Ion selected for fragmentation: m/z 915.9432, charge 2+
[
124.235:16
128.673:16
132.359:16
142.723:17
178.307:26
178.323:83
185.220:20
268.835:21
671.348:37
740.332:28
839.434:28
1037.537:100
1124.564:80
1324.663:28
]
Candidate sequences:
1. GTSSSSSLSPTPAPGPSSAR, 90%
PTMs: none
Monoisotopic mass: 1829.8755 Da
Error: -2.0 ppm
Bond coverage: 5 of 19
Peptide ends: one end was not made by the enzyme
Fragment ions: y_7 at 671.35, y_9 at 839.43, y_11 at 1037.54, y_12 at 1124.56, y_14 at 1324.66

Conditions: The study's record names Yarrowia lipolytica and Rhodotorula toruloides. Sample details: strain: IFO0880; material: cells; method: label-free data-dependent acquisition, Orbitrap Fusion Lumos. Protein digestion was performed with trypsin. Which fragmentation method? HCD.